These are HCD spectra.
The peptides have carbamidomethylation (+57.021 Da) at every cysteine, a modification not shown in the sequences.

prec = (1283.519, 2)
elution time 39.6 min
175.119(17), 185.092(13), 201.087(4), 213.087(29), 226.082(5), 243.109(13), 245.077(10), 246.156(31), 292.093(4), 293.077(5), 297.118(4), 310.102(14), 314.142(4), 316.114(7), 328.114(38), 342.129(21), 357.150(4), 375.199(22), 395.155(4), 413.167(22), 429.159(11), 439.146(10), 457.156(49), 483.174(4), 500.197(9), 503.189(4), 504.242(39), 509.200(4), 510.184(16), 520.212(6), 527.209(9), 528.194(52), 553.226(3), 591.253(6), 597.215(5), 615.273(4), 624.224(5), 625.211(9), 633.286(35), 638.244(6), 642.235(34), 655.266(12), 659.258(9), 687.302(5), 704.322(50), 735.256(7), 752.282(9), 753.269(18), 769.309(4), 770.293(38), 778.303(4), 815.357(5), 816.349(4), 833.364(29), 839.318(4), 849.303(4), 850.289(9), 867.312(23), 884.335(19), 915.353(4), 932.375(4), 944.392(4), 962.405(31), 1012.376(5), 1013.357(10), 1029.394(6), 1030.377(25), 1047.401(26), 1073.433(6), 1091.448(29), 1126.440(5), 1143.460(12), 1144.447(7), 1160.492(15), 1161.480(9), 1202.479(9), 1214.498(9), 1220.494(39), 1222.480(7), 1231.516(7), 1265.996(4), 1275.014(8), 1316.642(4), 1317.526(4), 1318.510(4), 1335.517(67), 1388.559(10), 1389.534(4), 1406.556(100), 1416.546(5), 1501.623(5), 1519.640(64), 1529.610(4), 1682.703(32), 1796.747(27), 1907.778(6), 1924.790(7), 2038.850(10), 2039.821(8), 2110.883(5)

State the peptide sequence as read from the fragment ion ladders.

The precursor at m/z 1283.519, charge 2+, has a neutral mass of 2565.023 Da.

For the y series, read from the C-terminus and start from water plus a proton (19.018):
y1 175.119: +156.101 = R
y2 246.156: +71.037 = A
y3 375.199: +129.043 = E
y4 504.242: +129.043 = E
y5 633.286: +129.044 = E
y6 704.322: +71.036 = A
y7 833.364: +129.042 = E
y8 962.405: +129.041 = E
y9 1091.448: +129.043 = E
y10 1220.494: +129.046 = E
y11 1335.517: +115.023 = D
y12 1406.556: +71.039 = A
y13 1519.640: +113.084 = L/I
y14 1682.703: +163.063 = Y
y15 1796.747: +114.044 = N
y16 1924.790: +128.043 = Q
y17 2038.850: +114.060 = N
What remains between the final y ion and the whole peptide (MH+)? 527.18 = an open gap

Series: b; read from: N-terminus; start: a proton (1.007):
b2 213.087: +212.080 = a gap that may be D + P (this step gives no order)
b3 328.114: +115.027 = D
b4 457.156: +129.042 = E
b5 528.194: +71.038 = A
b6 642.235: +114.041 = N
b7 770.293: +128.058 = Q
b8 884.335: +114.042 = N
b9 1047.401: +163.066 = Y
b10 1160.492: +113.091 = L/I
b11 1231.516: +71.024 = A

Partial sequence: [212.080 Da]DEANQNYLADEEEEAEEEAR. L = Leu or Ile.

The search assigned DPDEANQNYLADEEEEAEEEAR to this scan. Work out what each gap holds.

Gap 212.080 -> DP (212.080)
Whole peptide: calculated 2565.026 Da, measured 2565.023.

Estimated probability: 0.99
Peak annotations:
- y1, 175.119
- a2, 185.092
- int(EA), 201.087
- b2, 213.087
- int(NQ), 243.109
- int(DE), 245.077
- y2, 246.156
- b3-H2O, 310.102
- int(DEA), 316.114
- b3, 328.114
- int(PDE), 342.129
- int(NQN), 357.150
- y3, 375.199
- int(PDEA), 413.167
- a4, 429.159
- b4-H2O, 439.146
- b4, 457.156
- a5, 500.197
- y4, 504.242
- b5-H2O, 510.184
- int(NQNY), 520.212
- int(PDEAN), 527.209
- b5, 528.194
- y5-H2O, 615.273
- b6-H2O, 624.224
- b6-NH3, 625.211
- y5, 633.286
- b6, 642.235
- int(PDEANQ), 655.266
- y11-H2O^2, 659.258
- y6, 704.322
- b7-H2O, 752.282
- b7-NH3, 753.269
- b7, 770.293
- y7-H2O, 815.357
- y7, 833.364
- b8-NH3, 867.312
- b8, 884.335
- y8-H2O, 944.392
- y8, 962.405
- b9-H2O, 1029.394
- b9-NH3, 1030.377
- b9, 1047.401
- y9-H2O, 1073.433
- y9, 1091.448
- b10-NH3, 1143.460
- b10, 1160.492
- y10-H2O, 1202.479
- b11-NH3, 1214.498
- y10, 1220.494
- b11, 1231.516
- p-NH3^2, 1275.014
- y11, 1335.517
- y12-NH3, 1389.534
- y12, 1406.556
- y13-H2O, 1501.623
- y13, 1519.640
- y14, 1682.703
- y15, 1796.747
- y16-NH3, 1907.778
- y16, 1924.790
- y17, 2038.850